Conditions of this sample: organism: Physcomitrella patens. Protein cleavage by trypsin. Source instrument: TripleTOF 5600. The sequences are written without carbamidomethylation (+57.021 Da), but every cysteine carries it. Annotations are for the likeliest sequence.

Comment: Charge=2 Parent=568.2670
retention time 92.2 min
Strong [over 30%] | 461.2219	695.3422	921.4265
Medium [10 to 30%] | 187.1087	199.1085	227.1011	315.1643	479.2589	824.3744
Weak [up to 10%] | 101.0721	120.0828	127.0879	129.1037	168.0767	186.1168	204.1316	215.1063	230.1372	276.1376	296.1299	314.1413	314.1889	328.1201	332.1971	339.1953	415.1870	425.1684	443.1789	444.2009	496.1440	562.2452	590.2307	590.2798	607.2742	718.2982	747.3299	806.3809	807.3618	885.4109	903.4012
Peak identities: immonium Q (101.07) | immonium F (120.08) | y1-H2O+ (129.10) | a2+ (187.11) | int. PE-CO (199.11) | y2+ (204.13) | b2+ (215.11) | int. PE (227.10) | y3-NH3+ (315.16) | y3+ (332.20) | int. PESE (443.18) | y8++ (461.22) | y4+ (479.26) | y6+ (695.34) | y7-H2O+ (806.38) | y7-NH3+ (807.36) | y7+ (824.37) | y8+ (921.43)
Best candidate: DVPESEFQGK
Match confidence: 99%
Modified residues: none
Precursor error: +0.1 ppm
Intensity explained: 81%
Bonds covered: 6 of 9
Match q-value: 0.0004
Observed mass: 1134.519 Da
Order taken from the database: D1-V2, S5-E6, G9-K10